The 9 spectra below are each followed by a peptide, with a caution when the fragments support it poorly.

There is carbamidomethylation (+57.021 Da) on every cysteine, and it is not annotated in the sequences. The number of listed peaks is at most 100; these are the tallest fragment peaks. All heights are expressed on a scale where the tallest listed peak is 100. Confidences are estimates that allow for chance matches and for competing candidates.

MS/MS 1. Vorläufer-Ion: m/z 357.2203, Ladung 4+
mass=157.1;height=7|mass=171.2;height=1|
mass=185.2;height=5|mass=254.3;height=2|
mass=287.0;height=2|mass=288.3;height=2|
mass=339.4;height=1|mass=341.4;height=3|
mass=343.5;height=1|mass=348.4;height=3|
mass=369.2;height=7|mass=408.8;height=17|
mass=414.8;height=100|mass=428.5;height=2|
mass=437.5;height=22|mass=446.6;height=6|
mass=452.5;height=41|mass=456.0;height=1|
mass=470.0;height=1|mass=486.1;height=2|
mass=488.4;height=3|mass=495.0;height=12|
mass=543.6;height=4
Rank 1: ALRPN[+0.9840]GLSKSLIR
Assignment confidence: 0.95
Labelled peaks:
414.8,y11(3+)
452.5,y12(3+)
437.5,y8(2+)
408.8,y7(2+)
495.0,y9(2+)
185.2,b2
543.6,y10(2+)
488.4,y4
341.4,b3

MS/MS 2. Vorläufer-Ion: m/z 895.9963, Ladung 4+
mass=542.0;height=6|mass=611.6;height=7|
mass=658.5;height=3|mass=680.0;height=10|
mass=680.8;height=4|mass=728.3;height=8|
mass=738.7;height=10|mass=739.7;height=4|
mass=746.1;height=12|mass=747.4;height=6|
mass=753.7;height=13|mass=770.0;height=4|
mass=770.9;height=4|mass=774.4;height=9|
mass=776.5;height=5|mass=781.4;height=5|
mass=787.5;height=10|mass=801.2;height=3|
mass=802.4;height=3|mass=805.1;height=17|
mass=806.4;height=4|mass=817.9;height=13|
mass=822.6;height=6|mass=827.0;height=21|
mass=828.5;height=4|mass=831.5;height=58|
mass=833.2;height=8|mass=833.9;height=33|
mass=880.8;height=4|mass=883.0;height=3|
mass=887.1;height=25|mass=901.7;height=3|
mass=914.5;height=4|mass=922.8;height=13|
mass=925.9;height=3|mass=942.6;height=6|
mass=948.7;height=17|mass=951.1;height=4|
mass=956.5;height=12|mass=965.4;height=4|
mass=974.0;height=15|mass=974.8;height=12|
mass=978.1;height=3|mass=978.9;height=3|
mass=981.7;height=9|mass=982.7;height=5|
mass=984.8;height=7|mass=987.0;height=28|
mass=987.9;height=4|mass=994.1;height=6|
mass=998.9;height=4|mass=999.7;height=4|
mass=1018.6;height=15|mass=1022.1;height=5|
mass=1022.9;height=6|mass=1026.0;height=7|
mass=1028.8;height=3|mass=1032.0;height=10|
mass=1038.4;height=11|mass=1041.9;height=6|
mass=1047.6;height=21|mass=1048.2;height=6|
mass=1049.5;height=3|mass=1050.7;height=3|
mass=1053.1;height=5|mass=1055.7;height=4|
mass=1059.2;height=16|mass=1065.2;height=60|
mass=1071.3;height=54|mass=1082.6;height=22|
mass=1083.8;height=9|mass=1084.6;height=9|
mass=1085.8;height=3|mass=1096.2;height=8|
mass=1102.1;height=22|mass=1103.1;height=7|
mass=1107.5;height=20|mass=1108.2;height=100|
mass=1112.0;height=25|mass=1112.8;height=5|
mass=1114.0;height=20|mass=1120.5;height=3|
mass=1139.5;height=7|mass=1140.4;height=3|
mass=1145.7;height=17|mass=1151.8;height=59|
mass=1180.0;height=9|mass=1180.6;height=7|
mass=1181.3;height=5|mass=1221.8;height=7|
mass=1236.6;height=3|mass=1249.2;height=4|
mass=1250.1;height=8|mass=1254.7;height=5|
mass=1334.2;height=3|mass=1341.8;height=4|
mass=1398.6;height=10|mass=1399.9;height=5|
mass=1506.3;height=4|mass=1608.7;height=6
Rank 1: KIQASGETVGLHHFKPIKPLGSGDTGSVHLVELK at M+1
Assignment confidence: 0.98
Labelled peaks:
1071.3,y31(3+)
833.9,b24(3+)
987.0,b18(2+)
1112.0,y21(2+)
1082.6,y10
1047.6,y30(3+)
805.1,y16(2+)
1018.6,y29(3+)
974.0,y19(2+)
753.7,b14(2+)
817.9,b15(2+)
922.8,b17(2+) or y26(3+)
956.5,y27(3+)
1038.4,y20(2+)
787.5,y22(3+) or a8
680.0,b13(2+)
1398.6,y14
1084.6,b11
981.7,y9
1221.8,b12
1254.7,y12
982.7,y9 M+1
914.5,b9
1085.8,b11 M+1
1236.6,y12-H2O

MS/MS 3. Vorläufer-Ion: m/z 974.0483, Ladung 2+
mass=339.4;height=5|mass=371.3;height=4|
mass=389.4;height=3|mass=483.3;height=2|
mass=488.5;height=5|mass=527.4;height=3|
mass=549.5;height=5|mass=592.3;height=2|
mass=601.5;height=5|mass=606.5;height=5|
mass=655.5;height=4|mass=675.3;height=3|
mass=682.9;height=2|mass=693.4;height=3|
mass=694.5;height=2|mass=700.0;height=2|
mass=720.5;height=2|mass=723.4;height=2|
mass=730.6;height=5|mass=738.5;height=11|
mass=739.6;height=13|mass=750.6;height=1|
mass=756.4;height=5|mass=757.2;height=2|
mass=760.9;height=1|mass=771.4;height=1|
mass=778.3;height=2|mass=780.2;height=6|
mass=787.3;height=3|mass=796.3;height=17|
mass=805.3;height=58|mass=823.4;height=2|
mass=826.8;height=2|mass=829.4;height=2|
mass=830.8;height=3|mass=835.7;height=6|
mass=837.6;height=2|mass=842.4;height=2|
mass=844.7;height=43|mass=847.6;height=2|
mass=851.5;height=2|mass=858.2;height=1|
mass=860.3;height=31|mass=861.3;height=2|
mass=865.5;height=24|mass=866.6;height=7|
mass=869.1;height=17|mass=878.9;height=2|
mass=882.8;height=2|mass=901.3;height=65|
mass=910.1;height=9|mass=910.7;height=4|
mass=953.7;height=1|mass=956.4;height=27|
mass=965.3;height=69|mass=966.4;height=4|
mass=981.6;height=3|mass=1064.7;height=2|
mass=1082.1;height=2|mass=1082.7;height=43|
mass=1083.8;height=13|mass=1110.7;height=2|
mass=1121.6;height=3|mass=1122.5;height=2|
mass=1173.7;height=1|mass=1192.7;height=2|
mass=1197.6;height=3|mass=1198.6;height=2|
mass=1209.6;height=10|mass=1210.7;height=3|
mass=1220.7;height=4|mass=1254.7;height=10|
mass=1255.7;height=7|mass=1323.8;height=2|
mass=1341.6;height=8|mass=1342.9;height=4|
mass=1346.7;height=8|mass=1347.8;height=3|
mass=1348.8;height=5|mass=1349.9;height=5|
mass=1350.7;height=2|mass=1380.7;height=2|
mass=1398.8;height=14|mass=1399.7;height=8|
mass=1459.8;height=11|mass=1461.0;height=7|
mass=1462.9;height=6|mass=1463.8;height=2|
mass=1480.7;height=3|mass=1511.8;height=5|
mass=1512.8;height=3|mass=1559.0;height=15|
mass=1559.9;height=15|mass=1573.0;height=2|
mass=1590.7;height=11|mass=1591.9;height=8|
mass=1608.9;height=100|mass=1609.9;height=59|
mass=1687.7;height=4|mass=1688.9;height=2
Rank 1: PIKPLGSGDTGSVHLVELK
Assignment confidence: 0.99
Labelled peaks:
1608.9,y16
965.3,precursor-H2O(2+)
901.3,b18(2+)
1609.9,y16 M+1
805.3,y16(2+)
1082.7,y10
844.7,b17(2+)
860.3,y17-H2O(2+)
865.5,b9
869.1,y17(2+)
1559.0,b16
1559.9,b16 M+1
1398.8,y14
1083.8,y10 M+1
1459.8,b15
738.5,y6
1209.6,b13
1254.7,y12
1399.7,y14 M+1
1346.7,b14
1341.6,y13
866.6,b9 M+1
1461.0,b15 M+1
1255.7,y12 M+1
339.4,b3
601.5,y5
1511.8,y15
756.4,y15(2+)
549.5,b5
606.5,b6
371.3,y3-H2O
693.4,b7
1210.7,b13 M+1
1347.8,b14 M+1
981.6,y9
1512.8,y15 M+1
837.6,y7
720.5,y6-H2O
700.0,y14(2+)
1323.8,y13-H2O
1380.7,y14-H2O
1192.7,b13-NH3

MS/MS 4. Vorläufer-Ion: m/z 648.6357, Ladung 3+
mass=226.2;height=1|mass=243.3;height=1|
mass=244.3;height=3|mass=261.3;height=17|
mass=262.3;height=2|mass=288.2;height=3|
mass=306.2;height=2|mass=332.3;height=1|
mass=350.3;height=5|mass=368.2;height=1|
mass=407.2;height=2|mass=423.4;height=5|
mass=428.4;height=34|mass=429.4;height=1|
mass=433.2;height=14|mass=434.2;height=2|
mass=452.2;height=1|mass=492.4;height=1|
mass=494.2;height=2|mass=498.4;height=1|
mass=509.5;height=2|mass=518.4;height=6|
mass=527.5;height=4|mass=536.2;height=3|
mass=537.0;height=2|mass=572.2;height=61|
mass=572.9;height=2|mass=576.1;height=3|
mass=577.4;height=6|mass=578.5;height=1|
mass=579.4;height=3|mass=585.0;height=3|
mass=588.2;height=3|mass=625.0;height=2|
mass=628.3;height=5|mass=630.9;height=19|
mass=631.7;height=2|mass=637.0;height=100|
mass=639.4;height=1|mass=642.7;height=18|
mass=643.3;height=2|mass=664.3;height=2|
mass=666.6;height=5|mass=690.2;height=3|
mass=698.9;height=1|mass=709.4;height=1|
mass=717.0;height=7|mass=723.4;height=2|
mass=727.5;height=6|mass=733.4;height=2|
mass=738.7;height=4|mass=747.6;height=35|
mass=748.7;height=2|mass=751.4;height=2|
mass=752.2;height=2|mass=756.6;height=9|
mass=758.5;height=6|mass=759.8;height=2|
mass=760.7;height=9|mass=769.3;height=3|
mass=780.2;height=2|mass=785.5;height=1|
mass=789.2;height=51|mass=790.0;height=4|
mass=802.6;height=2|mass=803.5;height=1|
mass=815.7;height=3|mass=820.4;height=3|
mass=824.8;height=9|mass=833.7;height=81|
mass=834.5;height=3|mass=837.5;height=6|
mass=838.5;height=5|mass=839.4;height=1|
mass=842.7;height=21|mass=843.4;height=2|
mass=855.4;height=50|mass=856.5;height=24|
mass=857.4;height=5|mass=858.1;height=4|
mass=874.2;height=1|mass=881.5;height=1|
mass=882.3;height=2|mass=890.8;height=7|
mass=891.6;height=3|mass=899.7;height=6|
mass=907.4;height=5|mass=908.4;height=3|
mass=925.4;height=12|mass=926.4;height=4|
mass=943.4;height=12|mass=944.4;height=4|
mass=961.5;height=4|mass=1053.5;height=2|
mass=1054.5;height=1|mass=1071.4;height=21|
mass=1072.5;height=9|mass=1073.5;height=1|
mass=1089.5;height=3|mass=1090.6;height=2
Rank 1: ETHGSTSSSSKPPLDGN[+0.9840]NK
Assignment confidence: 0.85
Other candidates: ETHGSTSSSSKPPLDGNN[+0.9840]K, 0.10
The doubt is over which residue is modified.
Labelled peaks for the leading candidate:
833.7,b17-H2O(2+)
572.2,y17(3+)
789.2,y16(2+)
855.4,y8
747.6,b15-H2O(2+)
428.4,y8(2+)
856.5,y8 M+1
842.7,b17(2+)
1071.4,b11-H2O
261.3,y2
433.2,y4
943.4,b10-H2O
760.7,y15(2+)
756.6,b15(2+)
1072.5,b11-H2O M+1
717.0,y14(2+)
837.5,y8-H2O
758.5,y7
666.6,y13(2+)
944.4,b10-H2O M+1
961.5,b10
1089.5,b11
769.3,b8-H2O
579.4,y11(2+)
434.2,y4 M+1
494.2,b5-H2O
407.2,b4-H2O
1090.6,b11 M+1

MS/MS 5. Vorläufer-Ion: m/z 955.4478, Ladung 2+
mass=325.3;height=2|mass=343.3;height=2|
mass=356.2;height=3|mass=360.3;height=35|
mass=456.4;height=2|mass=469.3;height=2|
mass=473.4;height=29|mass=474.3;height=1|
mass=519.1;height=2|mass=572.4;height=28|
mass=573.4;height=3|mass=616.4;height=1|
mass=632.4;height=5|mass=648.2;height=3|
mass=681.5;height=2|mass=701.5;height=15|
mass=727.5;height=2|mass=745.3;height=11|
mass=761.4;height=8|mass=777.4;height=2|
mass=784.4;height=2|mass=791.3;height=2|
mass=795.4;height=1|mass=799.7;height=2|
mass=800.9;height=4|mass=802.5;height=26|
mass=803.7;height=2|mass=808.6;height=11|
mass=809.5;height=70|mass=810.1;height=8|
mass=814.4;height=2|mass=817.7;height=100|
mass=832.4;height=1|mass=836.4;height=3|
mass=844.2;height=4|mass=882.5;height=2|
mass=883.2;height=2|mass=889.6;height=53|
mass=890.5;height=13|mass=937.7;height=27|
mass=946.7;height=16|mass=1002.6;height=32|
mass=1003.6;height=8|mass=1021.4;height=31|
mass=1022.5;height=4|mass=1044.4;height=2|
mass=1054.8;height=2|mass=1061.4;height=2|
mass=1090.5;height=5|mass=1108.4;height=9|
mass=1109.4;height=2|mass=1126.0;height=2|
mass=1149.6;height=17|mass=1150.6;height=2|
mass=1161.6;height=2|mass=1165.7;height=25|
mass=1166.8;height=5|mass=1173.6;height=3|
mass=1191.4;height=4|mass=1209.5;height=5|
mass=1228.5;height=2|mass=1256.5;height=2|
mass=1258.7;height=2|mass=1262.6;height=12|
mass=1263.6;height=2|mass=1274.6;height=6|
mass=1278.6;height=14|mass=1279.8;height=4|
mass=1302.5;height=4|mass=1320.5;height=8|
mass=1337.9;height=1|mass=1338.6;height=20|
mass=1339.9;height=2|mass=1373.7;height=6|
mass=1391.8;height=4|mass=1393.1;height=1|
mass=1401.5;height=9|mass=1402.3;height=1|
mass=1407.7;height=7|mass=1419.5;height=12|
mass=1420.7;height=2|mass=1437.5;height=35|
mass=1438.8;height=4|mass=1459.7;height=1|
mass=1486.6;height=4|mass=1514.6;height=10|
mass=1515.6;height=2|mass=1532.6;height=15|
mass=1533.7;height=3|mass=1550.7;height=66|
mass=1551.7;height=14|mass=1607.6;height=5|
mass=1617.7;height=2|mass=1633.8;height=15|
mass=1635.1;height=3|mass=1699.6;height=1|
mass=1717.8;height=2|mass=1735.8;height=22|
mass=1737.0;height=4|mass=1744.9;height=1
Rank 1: M[+31.9898]EPEELM[+15.9949]LSTEVIGQR
Assignment confidence: 0.75
Other candidates: another sequence or form, 0.25
Labelled peaks:
809.5,y14(2+)
1550.7,b13
889.6,y8
1437.5,b12
360.3,y3
1002.6,y9
1021.4,b8
473.4,y4
572.4,y5
802.5,y7
1735.8,b15
1338.6,b11
1149.6,y10
946.7,precursor-H2O(2+)
1532.6,b13-H2O
701.5,y6
1551.7,b13 M+1
890.5,y8 M+1
1262.6,y11
1108.4,b9
761.4,b6
1320.5,b11-H2O
1373.7,y12-H2O
1090.5,b9-H2O
1209.5,b10
1737.0,b15 M+1
1391.8,y12
1022.5,b8 M+1
648.2,b5
1533.7,b13-H2O M+1
573.4,y5 M+1
1263.6,y11 M+1
1717.8,b15-H2O
784.4,y7-H2O
1150.6,y10 M+1
1109.4,b9 M+1
803.7,y7 M+1
474.3,y4 M+1

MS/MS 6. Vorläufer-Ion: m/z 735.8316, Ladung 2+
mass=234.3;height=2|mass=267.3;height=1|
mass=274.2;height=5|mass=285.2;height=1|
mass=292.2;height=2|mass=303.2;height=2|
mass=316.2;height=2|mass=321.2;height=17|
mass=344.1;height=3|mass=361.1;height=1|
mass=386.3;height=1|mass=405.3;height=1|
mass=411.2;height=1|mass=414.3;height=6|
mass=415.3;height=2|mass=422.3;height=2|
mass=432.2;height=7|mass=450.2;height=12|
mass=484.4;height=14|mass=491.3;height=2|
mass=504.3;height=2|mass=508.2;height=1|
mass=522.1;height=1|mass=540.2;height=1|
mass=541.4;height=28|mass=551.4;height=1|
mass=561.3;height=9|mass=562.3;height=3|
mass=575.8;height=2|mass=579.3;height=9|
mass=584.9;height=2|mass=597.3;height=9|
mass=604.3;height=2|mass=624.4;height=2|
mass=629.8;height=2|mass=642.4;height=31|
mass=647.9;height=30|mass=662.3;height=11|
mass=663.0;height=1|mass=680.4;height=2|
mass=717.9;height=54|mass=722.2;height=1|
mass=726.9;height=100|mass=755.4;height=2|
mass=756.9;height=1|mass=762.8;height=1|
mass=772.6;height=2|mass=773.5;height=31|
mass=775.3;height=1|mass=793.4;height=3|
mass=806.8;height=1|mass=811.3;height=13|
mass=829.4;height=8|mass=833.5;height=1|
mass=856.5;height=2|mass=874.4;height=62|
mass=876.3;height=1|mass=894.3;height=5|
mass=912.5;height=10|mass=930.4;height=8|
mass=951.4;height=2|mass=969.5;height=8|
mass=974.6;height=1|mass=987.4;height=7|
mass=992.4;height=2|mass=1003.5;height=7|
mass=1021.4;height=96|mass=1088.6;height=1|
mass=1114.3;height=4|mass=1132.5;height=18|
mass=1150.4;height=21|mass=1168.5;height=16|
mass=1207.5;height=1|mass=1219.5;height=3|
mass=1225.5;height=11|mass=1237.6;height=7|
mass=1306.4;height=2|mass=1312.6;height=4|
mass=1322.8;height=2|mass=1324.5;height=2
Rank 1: ASSGFFTMTGYSSK
Assignment confidence: 0.99
Labelled peaks:
726.9,precursor-H2O(2+)
1021.4,y9
874.4,y8
642.4,y6
773.5,y7
647.9,y12-H2O(2+)
541.4,y5
1150.4,b11
1132.5,b11-H2O
321.2,y3
1168.5,y10
484.4,y4
811.3,b8-H2O
450.2,b5
1225.5,y11
912.5,b9-H2O
597.3,b6
579.3,b6-H2O
829.4,b8
930.4,b9
969.5,b10-H2O
432.2,b5-H2O
987.4,b10
1237.6,b12
1003.5,y9-H2O
1312.6,y12
1219.5,b12-H2O
856.5,y8-H2O
1324.5,b13
604.3,y11-H2O(2+)
755.4,y7-H2O
1306.4,b13-H2O
680.4,b7-H2O

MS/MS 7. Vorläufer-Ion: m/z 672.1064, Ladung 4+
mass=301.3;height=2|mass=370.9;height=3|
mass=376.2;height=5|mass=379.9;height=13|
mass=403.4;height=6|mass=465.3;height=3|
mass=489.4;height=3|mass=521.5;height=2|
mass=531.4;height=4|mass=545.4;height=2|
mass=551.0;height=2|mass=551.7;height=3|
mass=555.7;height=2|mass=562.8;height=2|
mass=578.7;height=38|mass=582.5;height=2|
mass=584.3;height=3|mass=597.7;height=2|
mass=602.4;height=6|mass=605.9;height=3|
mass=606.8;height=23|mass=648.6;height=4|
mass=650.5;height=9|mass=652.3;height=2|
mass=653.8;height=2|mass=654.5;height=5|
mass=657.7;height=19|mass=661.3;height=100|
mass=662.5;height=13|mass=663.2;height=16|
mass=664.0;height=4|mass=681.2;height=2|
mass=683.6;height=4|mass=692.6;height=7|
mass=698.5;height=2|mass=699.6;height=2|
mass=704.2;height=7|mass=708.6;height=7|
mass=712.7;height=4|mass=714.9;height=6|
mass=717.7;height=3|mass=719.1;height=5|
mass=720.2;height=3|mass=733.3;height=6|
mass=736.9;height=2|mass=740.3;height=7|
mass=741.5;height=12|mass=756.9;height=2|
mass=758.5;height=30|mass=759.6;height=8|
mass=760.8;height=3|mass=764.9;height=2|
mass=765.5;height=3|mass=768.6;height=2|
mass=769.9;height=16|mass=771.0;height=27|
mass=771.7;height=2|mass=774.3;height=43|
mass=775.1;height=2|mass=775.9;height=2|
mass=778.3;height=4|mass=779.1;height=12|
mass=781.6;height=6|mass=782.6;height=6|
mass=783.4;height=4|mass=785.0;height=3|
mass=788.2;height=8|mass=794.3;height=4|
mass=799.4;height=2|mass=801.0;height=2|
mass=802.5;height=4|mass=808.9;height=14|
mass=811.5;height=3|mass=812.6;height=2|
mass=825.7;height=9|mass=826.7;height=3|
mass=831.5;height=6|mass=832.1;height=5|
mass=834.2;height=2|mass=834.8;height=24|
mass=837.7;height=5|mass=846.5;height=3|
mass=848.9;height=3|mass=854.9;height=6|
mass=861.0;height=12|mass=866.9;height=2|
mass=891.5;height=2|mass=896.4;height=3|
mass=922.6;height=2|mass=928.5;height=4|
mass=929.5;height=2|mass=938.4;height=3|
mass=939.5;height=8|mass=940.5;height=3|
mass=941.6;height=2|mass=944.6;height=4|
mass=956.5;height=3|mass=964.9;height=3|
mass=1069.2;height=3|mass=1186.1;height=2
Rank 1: unassigned

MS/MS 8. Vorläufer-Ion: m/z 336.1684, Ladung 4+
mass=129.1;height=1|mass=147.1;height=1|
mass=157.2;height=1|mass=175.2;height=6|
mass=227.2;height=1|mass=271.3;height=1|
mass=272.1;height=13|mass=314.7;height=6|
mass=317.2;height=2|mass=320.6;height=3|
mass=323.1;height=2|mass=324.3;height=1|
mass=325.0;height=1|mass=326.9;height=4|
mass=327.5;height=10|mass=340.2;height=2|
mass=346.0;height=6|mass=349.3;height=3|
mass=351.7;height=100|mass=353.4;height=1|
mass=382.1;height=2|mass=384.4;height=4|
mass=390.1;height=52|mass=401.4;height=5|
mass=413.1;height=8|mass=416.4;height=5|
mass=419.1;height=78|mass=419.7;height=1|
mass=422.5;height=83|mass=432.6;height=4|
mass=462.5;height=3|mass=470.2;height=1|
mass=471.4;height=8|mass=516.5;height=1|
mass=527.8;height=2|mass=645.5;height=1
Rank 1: SSN[+0.9840]NRHEDLLR
Assignment confidence: 0.70
Other candidates: SSNN[+0.9840]RHEDLLR, 0.20
The doubt is over which residue is modified.
Labelled peaks for the leading candidate:
351.7,y8(3+)
419.1,y10(3+)
390.1,y9(3+) or b10(3+)
471.4,b8(2+)
401.4,y3
349.3,b6(2+)

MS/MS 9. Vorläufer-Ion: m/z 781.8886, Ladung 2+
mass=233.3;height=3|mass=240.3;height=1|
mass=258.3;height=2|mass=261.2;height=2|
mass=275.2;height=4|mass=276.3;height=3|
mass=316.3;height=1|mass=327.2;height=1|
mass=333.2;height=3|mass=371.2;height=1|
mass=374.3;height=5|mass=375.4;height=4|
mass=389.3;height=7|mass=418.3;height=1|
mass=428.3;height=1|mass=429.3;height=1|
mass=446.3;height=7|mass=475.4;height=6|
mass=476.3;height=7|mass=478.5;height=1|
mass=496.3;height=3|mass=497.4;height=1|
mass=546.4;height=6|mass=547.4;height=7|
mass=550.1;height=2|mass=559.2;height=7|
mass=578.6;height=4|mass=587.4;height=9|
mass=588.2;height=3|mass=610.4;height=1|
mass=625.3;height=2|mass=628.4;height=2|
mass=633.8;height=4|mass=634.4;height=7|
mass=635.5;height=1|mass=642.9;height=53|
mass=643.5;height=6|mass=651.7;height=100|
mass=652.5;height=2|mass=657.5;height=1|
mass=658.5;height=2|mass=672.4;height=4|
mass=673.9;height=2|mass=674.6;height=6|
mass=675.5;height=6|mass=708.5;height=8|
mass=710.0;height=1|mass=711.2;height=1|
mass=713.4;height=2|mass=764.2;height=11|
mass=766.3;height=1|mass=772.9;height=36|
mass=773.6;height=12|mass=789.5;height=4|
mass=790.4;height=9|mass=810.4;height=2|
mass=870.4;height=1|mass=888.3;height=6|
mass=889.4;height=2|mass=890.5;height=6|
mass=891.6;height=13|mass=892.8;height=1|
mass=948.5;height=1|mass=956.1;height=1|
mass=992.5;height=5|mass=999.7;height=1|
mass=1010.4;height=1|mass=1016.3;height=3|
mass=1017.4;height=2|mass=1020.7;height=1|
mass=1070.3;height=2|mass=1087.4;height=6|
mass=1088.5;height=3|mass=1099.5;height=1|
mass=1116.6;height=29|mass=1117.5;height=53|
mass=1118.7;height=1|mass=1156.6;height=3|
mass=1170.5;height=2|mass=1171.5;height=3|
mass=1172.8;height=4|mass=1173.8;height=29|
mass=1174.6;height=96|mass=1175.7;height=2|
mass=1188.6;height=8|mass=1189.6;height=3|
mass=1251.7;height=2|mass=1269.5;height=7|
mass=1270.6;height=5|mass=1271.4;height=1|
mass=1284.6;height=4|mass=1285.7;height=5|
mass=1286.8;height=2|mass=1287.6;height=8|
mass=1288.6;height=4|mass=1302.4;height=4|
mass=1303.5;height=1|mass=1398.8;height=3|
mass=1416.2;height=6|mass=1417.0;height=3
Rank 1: FLQGPETDQ[+0.9840]ATVQK
Assignment confidence: 0.55
Other candidates: FLQGPETDQATVQ[+0.9840]K, 0.40
The doubt is over which residue is modified.
Labelled peaks for the leading candidate:
651.7,y12(2+)
1174.6,y11
1117.5,y10
642.9,y12-H2O(2+)
772.9,precursor-H2O(2+)
891.6,y8
790.4,y7
708.5,y13(2+)
389.3,b3
446.3,b4
546.4,y5
675.5,y6
475.4,y4
888.3,b8
1285.7,y12-NH3
374.3,y3
1284.6,y12-H2O
275.2,y2
672.4,b6
1156.6,y11-H2O
233.3,a2
1171.5,b11-H2O
1175.7,y11 M+1
258.3,y2-NH3
261.2,b2
1286.8,y12-NH3 M+1
889.4,b8 M+1
1118.7,y10 M+1

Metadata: Source organism: Arabidopsis thaliana. The study examines autophosphorylation sites of recombinant Arabidopsis phototropin2 (Phot2). Wild-type Phot2 or a kinase-dead derivative (Phot2-DN) was incubated with ATP under different conditions, such as blue light or darkness, and then analysed for phosphorylation. The protein sample was treated with trypsin for digestion. Acquisition was done on LTQ Orbitrap. Fragments were measured at unit resolution, so match them within 0.5 m/z.